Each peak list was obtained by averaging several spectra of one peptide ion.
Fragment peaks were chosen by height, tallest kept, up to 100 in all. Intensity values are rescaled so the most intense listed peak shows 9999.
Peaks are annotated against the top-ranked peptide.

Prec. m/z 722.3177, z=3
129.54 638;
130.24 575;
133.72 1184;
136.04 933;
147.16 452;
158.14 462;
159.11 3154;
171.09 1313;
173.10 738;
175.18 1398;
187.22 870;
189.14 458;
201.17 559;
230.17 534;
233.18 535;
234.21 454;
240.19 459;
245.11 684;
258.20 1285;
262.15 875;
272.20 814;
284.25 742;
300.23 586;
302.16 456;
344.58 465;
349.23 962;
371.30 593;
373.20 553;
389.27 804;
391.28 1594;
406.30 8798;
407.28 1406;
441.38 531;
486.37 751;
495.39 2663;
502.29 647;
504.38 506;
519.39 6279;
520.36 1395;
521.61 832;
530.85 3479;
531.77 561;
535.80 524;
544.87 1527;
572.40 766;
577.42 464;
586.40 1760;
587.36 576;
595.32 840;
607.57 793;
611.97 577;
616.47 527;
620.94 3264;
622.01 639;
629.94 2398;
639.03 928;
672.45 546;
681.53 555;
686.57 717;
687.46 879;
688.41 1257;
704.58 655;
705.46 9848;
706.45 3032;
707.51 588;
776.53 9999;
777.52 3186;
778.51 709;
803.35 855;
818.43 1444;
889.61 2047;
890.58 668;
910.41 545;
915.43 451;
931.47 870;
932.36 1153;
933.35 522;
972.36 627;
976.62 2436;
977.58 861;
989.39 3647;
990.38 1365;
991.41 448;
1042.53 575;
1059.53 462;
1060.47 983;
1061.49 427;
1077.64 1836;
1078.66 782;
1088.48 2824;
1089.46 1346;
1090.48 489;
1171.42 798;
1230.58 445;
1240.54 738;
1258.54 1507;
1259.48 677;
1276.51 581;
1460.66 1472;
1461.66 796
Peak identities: 175.18 [y1 +R], 349.23 [y3 +SS], 406.30 [y4 +G], 519.39 [y5 +L], 705.46 [y6 +W], 776.53 [y7 +A], 889.61 [y8 +L], 976.62 [y9 +S], 1077.64 [y10 +T], 803.35 [b6], 932.36 [b7 +E], 989.39 [b8 +G], 495.39 [b8^2], 1088.48 [b9 +V], 544.87 [b9^2], 595.32 [b10^2 +T], 1276.51 [b11 +S], 639.03 [b11^2], 1460.66 [b13 +LA], 158.14 [y1-NH3], 687.46 [y6-H2O], 535.80 [b9-H2O^2], 586.40 [b10-H2O^2], 1258.54 [b11-H2O], 629.94 [b11-H2O^2], 262.15 [b2 or y2], 688.41 [y6-NH3 or b5], 159.11 [W immonium], 407.28 [y4 13C], 520.36 [y5 13C], 706.45 [y6 13C], 777.52 [y7 13C], 890.58 [y8 13C], 933.35 [b7 13C], 977.58 [y9 13C], 990.38 [b8 13C], 1078.66 [y10 13C], 1089.46 [b9 13C], 1259.48 [b11-H2O 13C], 1461.66 [b13 13C]
Proposed peptide: C(cam)TC(cam)EHDEGVTSLAWLGSSR (99%)
Mods: carbamidomethylation on C1 and carbamidomethylation on C3
Calculated mass: 2163.9314 Da
Order not fixed by the main ion series: C1-D6

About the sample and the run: Sample source (organism): Zea mays. Fragmentation used: HCD. Fragments were measured at unit resolution, so match them within 0.5 m/z.